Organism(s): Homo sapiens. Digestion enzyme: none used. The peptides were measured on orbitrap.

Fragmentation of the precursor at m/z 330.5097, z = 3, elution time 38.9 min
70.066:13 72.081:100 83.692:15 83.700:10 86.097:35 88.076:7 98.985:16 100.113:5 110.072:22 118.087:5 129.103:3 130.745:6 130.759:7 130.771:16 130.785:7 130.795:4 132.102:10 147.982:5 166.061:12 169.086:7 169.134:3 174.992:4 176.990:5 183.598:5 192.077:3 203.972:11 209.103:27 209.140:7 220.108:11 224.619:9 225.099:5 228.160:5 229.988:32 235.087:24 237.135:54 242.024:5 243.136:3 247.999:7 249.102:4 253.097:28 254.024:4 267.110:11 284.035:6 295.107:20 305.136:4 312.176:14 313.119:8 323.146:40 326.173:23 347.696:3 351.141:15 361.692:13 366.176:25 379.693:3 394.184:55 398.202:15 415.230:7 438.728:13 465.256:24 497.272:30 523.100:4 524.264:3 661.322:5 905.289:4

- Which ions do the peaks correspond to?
  Imm-V (72.081) | b_4 (394.184) | b_3 (323.146) | Imm-L/I (86.097) | y_4 (497.272) | b_2 (209.103) | int VHE (366.176) | Imm-H (110.072) | y_3 (398.202) | y_1 (132.102) | b_3-H2O (305.136) | y_2-H2O (243.136)

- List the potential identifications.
  AHNAVVHEL
Match confidence: 99%
Other candidates: none found